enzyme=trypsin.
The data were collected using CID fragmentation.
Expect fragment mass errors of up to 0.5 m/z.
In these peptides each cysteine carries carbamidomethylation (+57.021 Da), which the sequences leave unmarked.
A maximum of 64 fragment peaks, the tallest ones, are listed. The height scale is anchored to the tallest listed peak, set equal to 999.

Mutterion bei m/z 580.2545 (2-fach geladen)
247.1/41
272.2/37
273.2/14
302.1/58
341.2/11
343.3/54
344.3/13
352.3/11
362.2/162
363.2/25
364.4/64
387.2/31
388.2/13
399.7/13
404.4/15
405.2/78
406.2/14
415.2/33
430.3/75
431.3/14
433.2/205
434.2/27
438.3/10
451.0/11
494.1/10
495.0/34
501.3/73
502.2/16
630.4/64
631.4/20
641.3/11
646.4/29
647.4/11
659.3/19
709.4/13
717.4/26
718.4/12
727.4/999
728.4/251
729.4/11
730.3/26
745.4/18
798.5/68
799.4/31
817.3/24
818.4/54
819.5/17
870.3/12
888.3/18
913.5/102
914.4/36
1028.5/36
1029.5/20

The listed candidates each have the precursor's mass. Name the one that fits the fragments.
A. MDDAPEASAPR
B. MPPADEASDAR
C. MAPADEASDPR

A - MDDAPEASAPR. Count of matched b and y ions: 18 for A, 4 for B and 6 for C.

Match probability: 99%
Annotated peaks:
y7	727.4
y7+i	728.4
b4	433.2
b3	362.2
y9	913.5
a4	405.2
y4	430.3
y5	501.3
y8	798.5
y7^2	364.4
y6	630.4
y3	343.3
b2	247.1
y2	272.2
y10	1028.5
y9+i	914.4
b4-18	415.2
b4+i	434.2
b7	730.3
b3+i	363.2
b8	817.3
y6+i	631.4
y10+i	1029.5
b6	659.3
y4+i	431.3